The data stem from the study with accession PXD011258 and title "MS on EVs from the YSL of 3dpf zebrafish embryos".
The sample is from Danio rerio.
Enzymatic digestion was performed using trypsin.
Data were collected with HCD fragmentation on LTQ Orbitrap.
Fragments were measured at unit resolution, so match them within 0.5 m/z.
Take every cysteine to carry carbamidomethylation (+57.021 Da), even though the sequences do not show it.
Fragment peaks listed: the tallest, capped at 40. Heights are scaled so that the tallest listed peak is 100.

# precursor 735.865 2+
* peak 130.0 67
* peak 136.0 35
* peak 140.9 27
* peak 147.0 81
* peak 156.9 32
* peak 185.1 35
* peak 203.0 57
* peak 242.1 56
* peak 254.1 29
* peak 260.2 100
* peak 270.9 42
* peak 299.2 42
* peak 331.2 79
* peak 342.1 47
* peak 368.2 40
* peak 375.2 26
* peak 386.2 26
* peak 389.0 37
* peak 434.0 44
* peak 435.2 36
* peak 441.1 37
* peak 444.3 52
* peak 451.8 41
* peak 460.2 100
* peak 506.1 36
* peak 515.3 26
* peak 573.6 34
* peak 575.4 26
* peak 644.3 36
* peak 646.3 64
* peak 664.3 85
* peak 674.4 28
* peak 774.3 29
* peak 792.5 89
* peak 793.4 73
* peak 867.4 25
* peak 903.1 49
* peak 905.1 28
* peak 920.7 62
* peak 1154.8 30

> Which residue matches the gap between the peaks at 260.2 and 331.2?
They sit 71.0 apart, and that matches alanine (A) (residue mass 71.0).

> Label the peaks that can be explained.
147.0 y1+ +K | 260.2 y2+ +L | 331.2 y3+ +A | 444.3 y4+ +L | 664.3 y6+ +YG | 368.2 y7++ +A | 792.5 y8+ +G | 1154.8 y11+ +SFQ | 203.0 b2+ +DS | 646.3 y6-H2O+ | 386.2 b4-H2O+ | 136.0 imm(Y)

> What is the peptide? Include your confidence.
- DSNSFQGAYGLALK, probability 99%